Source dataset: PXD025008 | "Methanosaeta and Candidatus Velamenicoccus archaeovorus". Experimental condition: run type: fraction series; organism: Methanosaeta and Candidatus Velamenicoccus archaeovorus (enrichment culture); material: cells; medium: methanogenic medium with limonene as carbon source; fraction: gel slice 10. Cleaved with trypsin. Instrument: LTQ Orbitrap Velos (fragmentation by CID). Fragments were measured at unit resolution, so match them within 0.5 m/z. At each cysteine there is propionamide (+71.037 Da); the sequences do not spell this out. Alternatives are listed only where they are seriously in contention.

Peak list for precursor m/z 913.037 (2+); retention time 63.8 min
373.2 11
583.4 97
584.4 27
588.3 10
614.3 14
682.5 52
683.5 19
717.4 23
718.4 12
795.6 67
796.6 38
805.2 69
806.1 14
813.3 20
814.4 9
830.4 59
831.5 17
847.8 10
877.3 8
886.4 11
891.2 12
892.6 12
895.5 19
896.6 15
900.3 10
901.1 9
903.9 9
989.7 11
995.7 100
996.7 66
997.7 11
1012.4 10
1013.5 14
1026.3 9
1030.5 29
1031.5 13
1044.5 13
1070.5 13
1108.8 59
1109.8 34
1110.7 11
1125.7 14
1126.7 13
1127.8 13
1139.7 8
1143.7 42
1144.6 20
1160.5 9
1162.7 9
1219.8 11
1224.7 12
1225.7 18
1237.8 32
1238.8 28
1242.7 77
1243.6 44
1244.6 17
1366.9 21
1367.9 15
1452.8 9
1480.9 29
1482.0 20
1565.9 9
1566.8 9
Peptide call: SEKNEEISIIVPIIIK
Assignment confidence: secure, 99%
PTMs: none
Elemental formula: C83H145N19O26
Calculated mass: 1824.0608 Da
Bond coverage: 11 of 15
Measured neutral mass: 1824.059 Da
Residues whose order the peaks leave open: S1-E2, S8-I9, P12-I13, I15-K16
Peak labels: 373.2 y3, 583.4 y5, 584.4 y5 isotope, 588.3 b5, 682.5 y6, 683.5 y6 isotope, 717.4 b6, 718.4 b6 isotope, 795.6 y7, 796.6 y7 isotope, 805.2 y14 2+, 813.3 b7-NH3, 814.4 b7-NH3 isotope, 830.4 b7, 831.5 b7 isotope, 900.3 b8-NH3, 995.7 y9, 996.7 y9 isotope, 1012.4 b9-H2O, 1013.5 b9-NH3, 1030.5 b9, 1031.5 b9 isotope, 1108.8 y10, 1109.8 y10 isotope, 1143.7 b10, 1144.6 b10 isotope, 1219.8 y11-H2O, 1224.7 b11-H2O, 1225.7 b11-NH3, 1237.8 y11, 1238.8 y11 isotope, 1242.7 b11, 1243.6 b11 isotope, 1366.9 y12, 1367.9 y12 isotope, 1452.8 b13, 1480.9 y13, 1482.0 y13 isotope, 1565.9 b14, 1566.8 b14 isotope